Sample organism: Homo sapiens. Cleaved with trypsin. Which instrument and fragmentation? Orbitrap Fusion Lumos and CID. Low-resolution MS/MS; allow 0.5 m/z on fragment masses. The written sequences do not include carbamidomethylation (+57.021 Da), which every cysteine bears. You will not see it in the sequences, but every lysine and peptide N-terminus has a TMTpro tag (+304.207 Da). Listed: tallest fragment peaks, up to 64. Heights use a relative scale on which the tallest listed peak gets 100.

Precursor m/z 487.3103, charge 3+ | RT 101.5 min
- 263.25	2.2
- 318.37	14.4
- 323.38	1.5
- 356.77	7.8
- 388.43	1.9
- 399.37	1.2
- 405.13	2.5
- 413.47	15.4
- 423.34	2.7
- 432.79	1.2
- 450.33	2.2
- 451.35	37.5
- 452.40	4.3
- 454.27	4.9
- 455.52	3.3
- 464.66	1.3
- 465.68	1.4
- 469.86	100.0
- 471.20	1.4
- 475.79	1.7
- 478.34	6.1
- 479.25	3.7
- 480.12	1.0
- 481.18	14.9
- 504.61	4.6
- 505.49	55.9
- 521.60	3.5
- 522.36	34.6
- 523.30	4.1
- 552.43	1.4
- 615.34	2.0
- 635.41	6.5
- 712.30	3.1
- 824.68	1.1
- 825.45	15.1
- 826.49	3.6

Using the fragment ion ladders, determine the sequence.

For precursor m/z 487.3103 and charge 3+: neutral mass 1458.909 Da.

The y ions, taken from the C-terminus, build up from water plus a proton (19.018):
y1 451.35: +432.33 = K(+304.21)
y2 522.36: +71.01 = A
y3 635.41: +113.05 = L/I
From the final y ion to the full peptide (MH+): 824.51 = a gap, not read here

b series read N-terminus first; origin at a proton (1.007):
b2 615.34: +614.33 = perhaps F + Y, or M(+15.99) + Y, after taking off the terminal +304.21 (order unknown)
b3 712.30: +96.96 = P
b4 825.45: +113.15 = L/I
Subtracting water and the last b ion from MH+: 616.46 = a gap, not read here

Together the steps give [gap 614.33]PLLAK, with each open stretch written as its mass. L is written for L/I.

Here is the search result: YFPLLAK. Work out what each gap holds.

The gap of 614.33 is [TMTpro]-YF, calculated 614.339.
Its calculated mass is 1458.910 Da, and the precursor gives 1458.909.

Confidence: 98%
Fragment ions:
- 451.35: y1 +K
- 522.36: y2 +A
- 635.41: y3 +L
- 318.37: y3 2+
- 423.34: y5 2+ +PL
- 615.34: b2 +YF
- 712.30: b3 +P
- 825.45: b4 +L
- 413.47: b4 2+
- 469.86: b5 2+ +L
- 505.49: b6 2+ +A
- 481.18: parent-H2O 3+
- 452.40: y1 M+1
- 523.30: y2 M+1
- 826.49: b4 M+1